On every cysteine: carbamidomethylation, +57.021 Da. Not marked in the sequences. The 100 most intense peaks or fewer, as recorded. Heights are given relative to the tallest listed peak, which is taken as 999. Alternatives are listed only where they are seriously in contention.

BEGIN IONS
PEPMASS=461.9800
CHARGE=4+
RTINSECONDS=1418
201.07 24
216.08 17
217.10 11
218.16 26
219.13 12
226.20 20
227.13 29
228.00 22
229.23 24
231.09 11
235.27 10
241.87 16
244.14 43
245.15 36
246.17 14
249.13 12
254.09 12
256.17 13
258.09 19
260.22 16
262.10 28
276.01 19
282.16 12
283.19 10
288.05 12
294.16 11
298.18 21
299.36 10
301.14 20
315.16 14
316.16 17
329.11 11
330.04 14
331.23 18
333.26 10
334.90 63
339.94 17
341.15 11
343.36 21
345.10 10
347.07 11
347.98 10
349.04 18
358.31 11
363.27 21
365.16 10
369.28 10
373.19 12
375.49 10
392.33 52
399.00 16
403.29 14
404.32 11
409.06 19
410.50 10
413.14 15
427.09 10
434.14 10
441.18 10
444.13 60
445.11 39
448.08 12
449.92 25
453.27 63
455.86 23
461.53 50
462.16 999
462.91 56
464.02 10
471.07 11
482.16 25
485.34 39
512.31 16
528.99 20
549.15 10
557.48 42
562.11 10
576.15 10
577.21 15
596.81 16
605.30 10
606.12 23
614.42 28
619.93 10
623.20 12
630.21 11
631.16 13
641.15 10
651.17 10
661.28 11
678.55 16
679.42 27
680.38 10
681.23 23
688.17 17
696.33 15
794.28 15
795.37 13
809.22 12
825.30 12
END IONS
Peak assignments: y2 331.23, y8 2+ 485.34, y9 2+ 528.99, y10 2+ 557.48, y11 2+ 614.42, b3 256.17, b4 343.36
Potential peptides:
#1 AALSQFNGSADDTHVRR, probability 99%
Modified residues: none | Chemical formula: C76H121N27O27 | Explained intensity: 6% | Bonds covered: 7 of 16 | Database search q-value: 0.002 | Protein match: Putative pyruvate, phosphate dikinase regulatory protein (yqfL, P54470) | Protein positions: 23-39 | Species: Bacillus subtilis | Precursor neutral mass: 1843.891 Da | Order not shown by the fragments: A1-L3, Q5-F6, A10-V15

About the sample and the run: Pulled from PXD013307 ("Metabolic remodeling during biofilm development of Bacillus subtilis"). Sample origin: Bacillus subtilis subsp. subtilis NCIB 3610 = ATCC 6051 = DSM 10. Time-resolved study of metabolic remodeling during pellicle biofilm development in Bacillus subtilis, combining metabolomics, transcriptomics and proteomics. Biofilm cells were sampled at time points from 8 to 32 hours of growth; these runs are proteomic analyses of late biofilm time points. Digestion enzyme: trypsin. The spectra were recorded with HCD fragmentation. Fragments were measured at unit resolution, so match them within 0.5 m/z.